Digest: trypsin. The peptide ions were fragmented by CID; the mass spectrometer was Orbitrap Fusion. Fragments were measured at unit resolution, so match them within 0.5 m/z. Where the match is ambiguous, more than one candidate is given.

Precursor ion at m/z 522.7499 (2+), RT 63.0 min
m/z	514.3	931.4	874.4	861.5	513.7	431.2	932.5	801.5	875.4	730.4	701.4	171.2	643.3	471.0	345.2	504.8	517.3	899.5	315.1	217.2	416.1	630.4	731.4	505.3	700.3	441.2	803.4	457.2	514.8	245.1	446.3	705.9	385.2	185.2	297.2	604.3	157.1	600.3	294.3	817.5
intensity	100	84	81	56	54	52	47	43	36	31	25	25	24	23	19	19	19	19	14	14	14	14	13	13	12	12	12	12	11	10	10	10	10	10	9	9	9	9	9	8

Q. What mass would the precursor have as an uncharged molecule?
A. Mass (neutral) 1043.485 Da, computed as (m/z − 1.00728) × 2.

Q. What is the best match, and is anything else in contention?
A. IGGSSSDFFK
Confidence in the match: very strong

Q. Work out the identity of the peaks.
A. 294.3: y2; 441.2: y3; 643.3: y5; 730.4: y6; 817.5: y7; 874.4: y8; 931.4: y9; 171.2: b2; 315.1: b4; 604.3: b7; 297.2: b4-H2O; 513.7: p-H2O 2+; 731.4: y6 isotope; 875.4: y8 isotope; 932.5: y9 isotope

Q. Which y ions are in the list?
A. y2, y3, y5, y6, y7, y8 and y9.